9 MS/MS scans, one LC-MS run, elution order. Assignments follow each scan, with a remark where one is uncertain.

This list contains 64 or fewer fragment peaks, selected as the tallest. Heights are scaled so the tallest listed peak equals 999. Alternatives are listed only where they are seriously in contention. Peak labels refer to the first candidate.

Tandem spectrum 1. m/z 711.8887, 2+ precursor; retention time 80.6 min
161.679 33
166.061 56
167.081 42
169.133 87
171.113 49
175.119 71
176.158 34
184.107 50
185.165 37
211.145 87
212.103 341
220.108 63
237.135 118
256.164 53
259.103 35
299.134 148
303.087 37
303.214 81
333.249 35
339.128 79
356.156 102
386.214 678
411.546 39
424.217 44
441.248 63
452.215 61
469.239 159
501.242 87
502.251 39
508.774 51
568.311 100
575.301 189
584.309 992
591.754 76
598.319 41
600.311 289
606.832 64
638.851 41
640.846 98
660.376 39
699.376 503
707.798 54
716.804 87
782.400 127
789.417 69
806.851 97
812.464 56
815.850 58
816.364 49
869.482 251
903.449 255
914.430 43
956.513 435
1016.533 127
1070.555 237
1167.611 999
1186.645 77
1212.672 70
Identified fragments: none made
Best hit: no confident match

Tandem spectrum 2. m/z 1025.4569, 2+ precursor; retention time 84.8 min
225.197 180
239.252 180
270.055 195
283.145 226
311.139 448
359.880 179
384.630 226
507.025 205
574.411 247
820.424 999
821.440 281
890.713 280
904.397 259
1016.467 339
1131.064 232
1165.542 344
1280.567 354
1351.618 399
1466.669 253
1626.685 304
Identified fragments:
a2 283.145
b2 311.139
y7 820.424
y10 1165.542
y11 1280.567
y12 1351.618
Best hit: YFIC(cam)NADESEPGTFKDR with an M+1 precursor (confidence 90%)

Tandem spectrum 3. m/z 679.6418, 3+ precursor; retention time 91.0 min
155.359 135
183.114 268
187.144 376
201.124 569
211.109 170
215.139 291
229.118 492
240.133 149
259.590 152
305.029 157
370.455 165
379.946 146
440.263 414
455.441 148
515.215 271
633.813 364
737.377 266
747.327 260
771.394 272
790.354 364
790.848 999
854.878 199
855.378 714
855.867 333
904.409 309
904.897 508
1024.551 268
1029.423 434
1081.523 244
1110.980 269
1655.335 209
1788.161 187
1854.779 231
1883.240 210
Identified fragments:
a2 201.124
b2-H2O 211.109
b2 229.118
y11++ 747.327
y12++ 790.848
y13++ 855.378
y14++ 904.897
Best hit: EVVESFYDRYN(deam)QTEEK (confidence 65%) / EVVESFYDRYNQ(deam)TEEK (confidence 15%)

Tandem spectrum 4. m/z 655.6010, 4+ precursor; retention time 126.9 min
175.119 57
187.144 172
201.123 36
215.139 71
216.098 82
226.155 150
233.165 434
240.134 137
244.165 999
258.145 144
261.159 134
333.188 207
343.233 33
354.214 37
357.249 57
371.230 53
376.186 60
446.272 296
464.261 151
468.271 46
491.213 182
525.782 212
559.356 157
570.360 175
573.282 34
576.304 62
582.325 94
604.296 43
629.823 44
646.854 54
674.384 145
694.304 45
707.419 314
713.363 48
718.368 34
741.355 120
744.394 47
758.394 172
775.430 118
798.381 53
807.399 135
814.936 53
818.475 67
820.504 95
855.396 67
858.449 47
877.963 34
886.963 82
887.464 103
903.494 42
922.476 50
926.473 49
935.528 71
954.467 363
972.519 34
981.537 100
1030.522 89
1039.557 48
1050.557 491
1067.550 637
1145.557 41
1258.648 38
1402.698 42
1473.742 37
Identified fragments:
y1 175.119
int SGA 216.098
b3-H2O 240.134
b3 258.145
y3 333.188
a4 343.233
b4 371.230
int VEF 376.186
y4 446.272
y5 559.356
y6 674.384
b14++ 758.394
y7 775.430
b15++ 814.936
b16++ 858.449
b17-H2O++ 877.963
b17++ 886.963
b17++ iso1 887.464
y9 903.494
b18++ 922.476
y10-H2O 972.519
b20++ 1030.522
y20-NH3++ 1067.550
Best hit: GSIIPDKGSRVEFELSGATDLISAR with an M+1 precursor (confidence 99%)

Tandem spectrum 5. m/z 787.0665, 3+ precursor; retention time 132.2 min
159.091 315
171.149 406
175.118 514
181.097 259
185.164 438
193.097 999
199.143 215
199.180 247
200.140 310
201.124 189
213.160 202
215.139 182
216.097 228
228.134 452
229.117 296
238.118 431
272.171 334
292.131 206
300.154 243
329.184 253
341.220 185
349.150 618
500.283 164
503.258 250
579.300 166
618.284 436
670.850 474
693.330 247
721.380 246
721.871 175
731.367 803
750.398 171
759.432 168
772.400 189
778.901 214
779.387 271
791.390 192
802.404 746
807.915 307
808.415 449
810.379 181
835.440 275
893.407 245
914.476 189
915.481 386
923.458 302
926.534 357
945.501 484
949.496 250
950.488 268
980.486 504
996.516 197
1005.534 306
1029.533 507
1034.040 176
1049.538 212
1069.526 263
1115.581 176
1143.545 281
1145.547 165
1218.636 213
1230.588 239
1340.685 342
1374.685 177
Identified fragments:
y1 175.118
int ELG 300.154
y4 503.258
y5 618.284
y6 731.367
b13++ 778.901
y7 802.404
b6 810.379
y8 915.481
b7 923.458
b8 980.486
y9 1029.533
b9 1143.545
b10 1230.588
Best hit: TFREFELGYSVNLALDEAQR with an M+1 precursor (confidence 99%)

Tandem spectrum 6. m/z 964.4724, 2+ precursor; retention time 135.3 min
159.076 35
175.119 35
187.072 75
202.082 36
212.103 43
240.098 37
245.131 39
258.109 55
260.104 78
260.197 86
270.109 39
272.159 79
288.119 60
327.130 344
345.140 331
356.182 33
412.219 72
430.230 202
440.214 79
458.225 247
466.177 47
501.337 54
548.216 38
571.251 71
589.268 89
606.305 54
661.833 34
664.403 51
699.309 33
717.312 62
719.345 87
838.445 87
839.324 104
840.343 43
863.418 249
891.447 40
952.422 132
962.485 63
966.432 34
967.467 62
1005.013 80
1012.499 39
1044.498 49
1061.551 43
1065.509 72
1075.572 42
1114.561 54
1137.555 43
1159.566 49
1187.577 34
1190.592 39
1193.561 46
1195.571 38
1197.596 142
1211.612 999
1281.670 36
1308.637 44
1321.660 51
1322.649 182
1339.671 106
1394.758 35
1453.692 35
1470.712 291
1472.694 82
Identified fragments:
a2 159.076
b2 187.072
int IM 245.131
int MQ 260.104
y2 260.197
b3-H2O 270.109
int TGI 272.159
b3 288.119
b4-H2O 327.130
b4 345.140
a5 430.230
b5-H2O 440.214
b5 458.225
int C(pam)YQ 466.177
y4 501.337
int PFEC(pam) 548.216
b6-H2O 571.251
b6 589.268
y9++ 606.305
y5 664.403
b7-H2O 699.309
y6 838.445
y8 1114.561
y9 1211.612
y10-H2O 1321.660
y10-NH3 1322.649
y10 1339.671
y11-NH3 1453.692
y11 1470.712
Best hit: DATGIMQPFEC(pam)YQIIK (confidence 90%)

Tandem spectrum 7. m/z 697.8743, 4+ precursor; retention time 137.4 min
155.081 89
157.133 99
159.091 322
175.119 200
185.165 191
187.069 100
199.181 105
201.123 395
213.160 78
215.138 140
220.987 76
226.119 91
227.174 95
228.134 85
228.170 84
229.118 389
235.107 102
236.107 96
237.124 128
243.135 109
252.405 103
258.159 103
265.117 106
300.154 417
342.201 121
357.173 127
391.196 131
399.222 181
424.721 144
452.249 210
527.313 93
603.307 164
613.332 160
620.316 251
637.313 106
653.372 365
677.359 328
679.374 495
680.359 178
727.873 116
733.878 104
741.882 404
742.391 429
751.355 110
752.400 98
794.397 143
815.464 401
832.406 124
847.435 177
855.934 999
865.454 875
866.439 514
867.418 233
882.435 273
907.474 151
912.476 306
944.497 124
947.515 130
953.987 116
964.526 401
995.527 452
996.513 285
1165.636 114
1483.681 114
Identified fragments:
Imm-W 159.091
b2 228.170
int EAV 300.154
int LDI 342.201
int VEAV 399.222
y7-NH3++ 424.721
y4 452.249
b5 527.313
b12++ 613.332
b13++ 677.359
y6 679.374
b14++ 741.882
y7-H2O 847.435
b16++ 855.934
y7 865.454
b17++ 912.476
y8 964.526
Best hit: VKEAVEAVRDGAQELDIVWNLSAFK with an M+1 precursor (confidence 90%)

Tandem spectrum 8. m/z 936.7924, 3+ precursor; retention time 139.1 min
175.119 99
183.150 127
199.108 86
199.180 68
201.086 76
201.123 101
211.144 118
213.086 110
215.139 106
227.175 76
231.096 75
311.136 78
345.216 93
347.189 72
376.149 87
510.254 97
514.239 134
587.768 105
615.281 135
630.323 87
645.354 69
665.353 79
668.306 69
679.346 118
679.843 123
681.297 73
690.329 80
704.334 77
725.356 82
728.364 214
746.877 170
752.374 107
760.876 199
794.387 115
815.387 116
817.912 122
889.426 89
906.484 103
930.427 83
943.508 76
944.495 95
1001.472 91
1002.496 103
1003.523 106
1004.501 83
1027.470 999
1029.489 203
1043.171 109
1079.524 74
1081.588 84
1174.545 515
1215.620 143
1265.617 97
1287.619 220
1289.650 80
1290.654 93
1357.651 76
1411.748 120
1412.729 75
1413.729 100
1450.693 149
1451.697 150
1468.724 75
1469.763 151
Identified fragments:
a2 183.150
int AE 201.086
b2 211.144
int PD 213.086
int FY 311.136
y3 347.189
y4 510.254
y9++ 514.239
y10++ 587.768
int PGM(ox)DVV 615.281
b13++ 679.346
b13++ iso1 679.843
b7 728.364
b14-NH3++ 752.374
b14++ 760.876
y7 815.387
y8 930.427
y9 1027.470
y10 1174.545
y11 1287.619
y12 1450.693
y12 iso1 1451.697
Best hit: IPGM(ox)DVVKPEGAFYIFPDFSAYAEK with an M+1 precursor (confidence 90%)

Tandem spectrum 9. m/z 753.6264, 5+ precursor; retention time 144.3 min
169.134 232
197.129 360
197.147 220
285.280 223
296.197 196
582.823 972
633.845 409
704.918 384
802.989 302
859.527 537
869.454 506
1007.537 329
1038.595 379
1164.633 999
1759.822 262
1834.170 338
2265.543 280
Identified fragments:
int VP-CO 169.134
int VP 197.129
int PVV 296.197
y10++ 582.823
b13++ 704.918
b15++ 802.989
b16++ 859.527
y7 869.454
y10 1164.633
Best hit: KEILILGGVLKDEVPLVEEYFLTPVVSDIEHLR with an M+1 precursor (confidence 60%)

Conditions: The sample is from Aquifex aeolicus. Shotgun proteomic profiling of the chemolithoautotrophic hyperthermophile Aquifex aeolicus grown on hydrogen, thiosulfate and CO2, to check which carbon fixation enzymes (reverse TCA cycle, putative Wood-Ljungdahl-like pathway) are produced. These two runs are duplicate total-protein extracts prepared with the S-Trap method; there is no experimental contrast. Recorded for this sample: strain: VF5; material: cells; medium: SME mineral medium with H2/CO2 and thiosulfate; time: late exponential phase; extract: soluble fraction. Digestion: trypsin. Spectra were acquired by HCD fragmentation; the instrument was Q Exactive.